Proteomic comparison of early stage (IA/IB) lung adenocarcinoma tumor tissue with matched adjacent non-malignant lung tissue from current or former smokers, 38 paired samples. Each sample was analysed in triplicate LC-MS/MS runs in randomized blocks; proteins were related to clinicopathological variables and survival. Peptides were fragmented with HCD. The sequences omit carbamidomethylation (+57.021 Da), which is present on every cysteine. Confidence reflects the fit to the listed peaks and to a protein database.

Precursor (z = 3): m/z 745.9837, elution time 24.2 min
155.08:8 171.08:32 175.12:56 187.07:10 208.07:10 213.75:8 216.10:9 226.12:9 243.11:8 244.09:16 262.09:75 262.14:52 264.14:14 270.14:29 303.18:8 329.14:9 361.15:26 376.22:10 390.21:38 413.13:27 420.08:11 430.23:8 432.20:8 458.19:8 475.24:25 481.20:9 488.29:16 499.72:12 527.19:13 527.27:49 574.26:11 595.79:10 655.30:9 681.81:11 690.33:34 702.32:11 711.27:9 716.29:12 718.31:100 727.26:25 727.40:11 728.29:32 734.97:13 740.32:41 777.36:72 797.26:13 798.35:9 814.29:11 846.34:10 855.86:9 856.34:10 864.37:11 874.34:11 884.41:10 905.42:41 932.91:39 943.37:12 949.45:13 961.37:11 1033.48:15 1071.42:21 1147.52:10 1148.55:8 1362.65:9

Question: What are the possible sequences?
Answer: DQQHDSYSQNQQSYHSQR [0.99]

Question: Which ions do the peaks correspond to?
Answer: 777.36 = y6; 175.12 = y1; 527.27 = y4; 740.32 = p-NH3+++; 905.42 = y7; 932.91 = y15++; 390.21 = y3; 690.33 = y5; 1071.42 = b9-H2O; 244.09 = b2; 1033.48 = y8; 264.14 = y4++; 943.37 = b8-H2O; 574.26 = y9++; 681.81 = y11++; 864.37 = y14++; 961.37 = b8; 874.34 = b7; 856.34 = b7-H2O; 846.34 = b14-H2O++; 1147.52 = y9; 855.86 = y14-NH3++; 711.27 = b6; 216.10 = a2; 798.35 = y13-NH3++; 243.11 = int(QN); 303.18 = y2